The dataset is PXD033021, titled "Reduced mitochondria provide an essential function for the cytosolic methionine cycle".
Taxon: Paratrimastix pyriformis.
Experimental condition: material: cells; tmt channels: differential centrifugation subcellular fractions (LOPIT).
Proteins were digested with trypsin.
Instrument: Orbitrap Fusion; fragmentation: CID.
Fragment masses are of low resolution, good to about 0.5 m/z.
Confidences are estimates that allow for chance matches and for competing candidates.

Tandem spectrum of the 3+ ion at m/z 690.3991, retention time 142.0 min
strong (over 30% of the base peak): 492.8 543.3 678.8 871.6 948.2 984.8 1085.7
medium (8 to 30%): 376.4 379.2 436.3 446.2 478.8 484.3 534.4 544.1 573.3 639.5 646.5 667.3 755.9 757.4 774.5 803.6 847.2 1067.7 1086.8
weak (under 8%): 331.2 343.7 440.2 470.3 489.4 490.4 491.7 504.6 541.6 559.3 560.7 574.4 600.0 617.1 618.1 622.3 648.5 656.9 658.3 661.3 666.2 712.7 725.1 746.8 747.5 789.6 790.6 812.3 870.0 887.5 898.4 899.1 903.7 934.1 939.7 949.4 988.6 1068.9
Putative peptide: (tmt)-ETLIANIPTLQSLDGVR
Probability: 99%
Elemental formula: C88[13C]4H158N23[15N]O29 | Calculated monoisotopic mass: 2068.1731 Da | Error: +1.1 ppm | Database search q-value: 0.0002 | Protein: Uncharacterized protein (PAPYR_6531, A0ABQ8UEZ3) | Position in protein: 75-91 | Neutral mass: 2068.175 Da
Fragment assignments: {"y4": 446.2, "b7 2+": 492.8, "y10-H2O 2+": 534.4, "y10 2+": 543.3, "y5": 559.3, "b3": 573.3, "b3 M+1": 574.4, "y11 2+": 600.0, "b10-H2O 2+": 639.5, "y6": 646.5, "b11 2+": 712.7, "b12 2+": 755.9, "b5 or y7-NH3": 757.4, "y7": 774.5, "b13-H2O 2+": 803.6, "y16-H2O 2+": 847.2, "b6": 871.6, "y8": 887.5, "b16 2+": 948.2, "b7": 984.8, "y9": 988.6, "y10-H2O": 1067.7, "y10-H2O M+1": 1068.9, "y10": 1085.7, "y10 M+1": 1086.8}